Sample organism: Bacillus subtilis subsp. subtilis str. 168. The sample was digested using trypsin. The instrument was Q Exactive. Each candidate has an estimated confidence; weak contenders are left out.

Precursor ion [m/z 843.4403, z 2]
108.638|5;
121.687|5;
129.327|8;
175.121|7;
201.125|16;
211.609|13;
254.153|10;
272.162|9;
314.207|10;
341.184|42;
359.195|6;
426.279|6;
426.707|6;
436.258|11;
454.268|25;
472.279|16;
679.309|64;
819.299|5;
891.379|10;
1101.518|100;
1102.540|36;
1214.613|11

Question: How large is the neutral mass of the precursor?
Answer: Mass (neutral) 1684.866 Da, computed as (m/z − 1.00728) × 2.

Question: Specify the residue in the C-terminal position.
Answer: R = arginine.

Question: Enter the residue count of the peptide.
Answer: 15 residues long.

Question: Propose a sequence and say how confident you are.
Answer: {"SLLSAIPLPDPDYER": "99%"}

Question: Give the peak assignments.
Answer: 175.121 = y1, 201.125 = b2, 254.153 = internal LSA-H2O, 272.162 = internal LSA, 314.207 = b3, 454.268 = b5-H2O, 472.279 = b5, 679.309 = y5, 891.379 = y7, 1101.518 = y9, 1214.613 = y10